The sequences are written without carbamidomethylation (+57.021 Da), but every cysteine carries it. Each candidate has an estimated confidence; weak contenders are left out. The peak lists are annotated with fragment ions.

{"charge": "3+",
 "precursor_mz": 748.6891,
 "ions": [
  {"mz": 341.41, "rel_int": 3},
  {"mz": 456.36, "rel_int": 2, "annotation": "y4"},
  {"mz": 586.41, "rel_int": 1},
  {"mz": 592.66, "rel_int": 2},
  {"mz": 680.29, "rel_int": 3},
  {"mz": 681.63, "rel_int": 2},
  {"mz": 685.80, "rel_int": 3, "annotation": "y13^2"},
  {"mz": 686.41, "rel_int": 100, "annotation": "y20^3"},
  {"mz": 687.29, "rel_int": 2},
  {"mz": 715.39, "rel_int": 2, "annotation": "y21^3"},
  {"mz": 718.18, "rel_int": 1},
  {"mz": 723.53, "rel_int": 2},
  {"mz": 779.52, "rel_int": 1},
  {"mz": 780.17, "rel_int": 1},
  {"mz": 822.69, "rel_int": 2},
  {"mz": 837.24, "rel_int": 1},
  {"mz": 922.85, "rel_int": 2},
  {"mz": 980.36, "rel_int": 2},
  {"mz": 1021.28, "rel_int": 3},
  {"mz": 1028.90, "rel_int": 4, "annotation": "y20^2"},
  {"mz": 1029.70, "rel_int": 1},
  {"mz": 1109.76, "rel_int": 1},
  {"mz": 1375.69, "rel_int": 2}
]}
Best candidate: TSPN[Deamidated]GNDTSSVSGWGDPKPALR
Certainty: 55%
Not ruled out: TSPNGN[Deamidated]DTSSVSGWGDPKPALR - 30%
Too few site-determining ions to place the modification firmly.
Observed mass: 2243.045 Da

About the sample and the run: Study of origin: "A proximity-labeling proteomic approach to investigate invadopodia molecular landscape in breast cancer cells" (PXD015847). In terms of species, the sample is from Homo sapiens. Experimental condition: strain: MDA-MB-231; material: cells; extract: avidin pulldown of biotinylated proteins. Protease for the digest: trypsin. For these measurements the instrument was LTQ Orbitrap Velos. The fragment scans are low resolution (about ±0.5 m/z).